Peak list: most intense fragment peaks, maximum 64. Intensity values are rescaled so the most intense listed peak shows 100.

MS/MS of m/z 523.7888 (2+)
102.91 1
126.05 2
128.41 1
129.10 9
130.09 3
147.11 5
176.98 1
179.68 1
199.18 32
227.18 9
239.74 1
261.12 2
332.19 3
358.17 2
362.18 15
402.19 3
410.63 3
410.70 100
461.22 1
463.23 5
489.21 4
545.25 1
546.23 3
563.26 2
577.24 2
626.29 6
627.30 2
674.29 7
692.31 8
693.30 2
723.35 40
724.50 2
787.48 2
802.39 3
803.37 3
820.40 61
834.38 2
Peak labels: {"147.11": "y1", "332.19": "y3", "463.23": "y4", "626.29": "y5", "723.35": "y6", "362.18": "y6++", "820.40": "y7", "410.70": "y7++", "227.18": "b2", "129.10": "y1-H2O", "130.09": "y1-NH3", "803.37": "y7-NH3", "402.19": "y7-NH3++", "199.18": "a2", "261.12": "internal PY", "358.17": "internal PPY", "489.21": "internal PPYM", "577.24": "internal PYMGQ", "674.29": "internal PPYMGQ"}
Possible peptides:
1. ILPPYMGQK: high
Elemental formula: C49H79N11O12S
Theoretical neutral mass: 1045.5630 Da
Precursor mass error: +0.0 ppm

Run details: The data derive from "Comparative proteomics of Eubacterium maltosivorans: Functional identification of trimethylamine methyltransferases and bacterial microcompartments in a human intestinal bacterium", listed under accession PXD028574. Sample organism: Eubacterium maltosivorans. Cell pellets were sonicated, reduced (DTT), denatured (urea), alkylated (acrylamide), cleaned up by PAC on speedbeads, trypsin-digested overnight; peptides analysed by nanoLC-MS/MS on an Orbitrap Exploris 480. Experimental condition: material: cells; medium: basal medium with 2.5 g/L peptone and 2.5 g/L yeast extract; time: late exponential phase. Digestion was done with trypsin. Measured on Orbitrap Exploris 480 (HCD).